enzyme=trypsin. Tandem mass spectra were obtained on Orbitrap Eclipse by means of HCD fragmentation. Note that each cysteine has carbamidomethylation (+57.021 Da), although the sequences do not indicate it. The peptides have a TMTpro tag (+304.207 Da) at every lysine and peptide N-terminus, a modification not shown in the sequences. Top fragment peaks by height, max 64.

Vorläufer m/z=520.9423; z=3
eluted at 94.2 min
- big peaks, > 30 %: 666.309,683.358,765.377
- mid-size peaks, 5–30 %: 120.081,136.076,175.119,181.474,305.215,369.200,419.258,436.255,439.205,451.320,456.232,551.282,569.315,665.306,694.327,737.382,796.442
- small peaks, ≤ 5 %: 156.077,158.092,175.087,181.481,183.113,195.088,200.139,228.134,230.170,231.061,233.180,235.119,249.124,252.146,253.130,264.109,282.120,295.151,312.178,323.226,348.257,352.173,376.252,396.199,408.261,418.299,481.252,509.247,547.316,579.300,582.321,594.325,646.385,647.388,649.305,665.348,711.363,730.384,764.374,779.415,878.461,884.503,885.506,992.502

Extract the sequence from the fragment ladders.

Taking the precursor at m/z 520.9423 with its charge of 3+, we get a neutral mass of 1559.805 Da.

We read the y series from the C-terminus, starting from water plus a proton (19.018):
y1 175.119: +156.101 = R
y2 312.178: +137.059 = H
y3 369.200: +57.022 = G
y4 456.232: +87.032 = S
y5 569.315: +113.083 = L/I
y6 683.358: +114.043 = N
y7 796.442: +113.084 = L/I
Beyond the last y ion, up to the whole peptide (MH+): 764.37 = a gap that this step does not resolve

Beginning at a proton (1.007), read the b ions from the N-terminus:
b1 436.255: +435.248 = M with the terminal +304.21
b2 551.282: +115.027 = D
b3 666.309: +115.027 = D
b4 765.377: +99.068 = V
b5 878.461: +113.084 = L/I
b6 992.502: +114.041 = N

Result: MDDVINISGHR, 1559.805 Da (calculated). The ladders do not distinguish L from I.

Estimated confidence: almost certain
Ions assigned:
175.119 → y1
312.178 → y2
369.200 → y3
456.232 → y4
569.315 → y5
683.358 → y6
796.442 → y7
436.255 → b1
551.282 → b2
666.309 → b3
765.377 → b4
878.461 → b5
992.502 → b6
158.092 → y1-17
295.151 → y2-17
352.173 → y3-17
439.205 → y4-17
665.348 → y6-18
779.415 → y7-17
408.261 → a1
737.382 → a4
195.088 → int(GH)
200.139 → int(IN-28)
228.134 → int(IN)
231.061 → int(DD)
264.109 → int(SGH-18)
282.120 → int(SGH)
305.215 → intact tag